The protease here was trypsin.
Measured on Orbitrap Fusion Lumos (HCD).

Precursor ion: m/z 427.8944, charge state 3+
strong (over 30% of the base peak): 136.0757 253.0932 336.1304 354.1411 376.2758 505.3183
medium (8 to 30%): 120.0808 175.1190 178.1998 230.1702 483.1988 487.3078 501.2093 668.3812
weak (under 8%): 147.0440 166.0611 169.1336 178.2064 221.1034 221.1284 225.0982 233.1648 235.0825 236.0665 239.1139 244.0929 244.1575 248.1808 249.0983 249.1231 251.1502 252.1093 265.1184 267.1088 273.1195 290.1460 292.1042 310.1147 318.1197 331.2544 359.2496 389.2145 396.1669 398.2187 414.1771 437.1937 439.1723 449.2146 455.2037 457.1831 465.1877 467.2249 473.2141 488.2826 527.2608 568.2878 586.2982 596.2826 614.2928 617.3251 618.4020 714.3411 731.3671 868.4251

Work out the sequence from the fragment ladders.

The uncharged mass of the precursor at m/z 427.8944 (3+) is 1280.661 Da.

Reading from the C-terminal end, the y series starts at water plus a proton (19.018):
y1 376.2758: +357.2580 = K(+229.16)
y2 505.3183: +129.0425 = E
y3 668.3812: +163.0629 = Y
Taking the last y ion from MH+ leaves 613.29 = an unassigned stretch

b series, read from the N-terminus, starting from a proton (1.007):
b2 253.0932: +252.0859 = a mass that would fit D + H
b3 354.1411: +101.0479 = T
b4 501.2093: +147.0682 = F
b5 614.2928: +113.0835 = L/I
MH+ - H2O - last b ion: 649.37 = an unassigned stretch

Combined: (252.0859 Da)TFLYEK(tmt). These steps give only the mass of each gap. Any L could be I.

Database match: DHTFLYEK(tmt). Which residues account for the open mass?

Gap 252.0859 -> DH (252.086)
Whole peptide: calculated 1280.660 Da, measured 1280.661.

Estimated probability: 99%
Labelled peaks: immonium F at 120.0808 | immonium Y at 136.0757 | internal-HT-H2O at 221.1034 | internal-TF-CO at 221.1284 | a2 at 225.0982 | cleaved tag at 230.1702 | b2-H2O at 235.0825 | internal-HT at 239.1139 | y2-H2O²⁺ at 244.1575 | internal-TF at 249.1231 | b2 at 253.0932 | b3-H2O at 336.1304 | b3 at 354.1411 | y1-NH3 at 359.2496 | y1 at 376.2758 | a4 at 473.2141 | b4-H2O at 483.1988 | y2-H2O at 487.3078 | b4 at 501.2093 | y2 at 505.3183 | a5 at 586.2982 | b5-H2O at 596.2826 | b5 at 614.2928 | y3 at 668.3812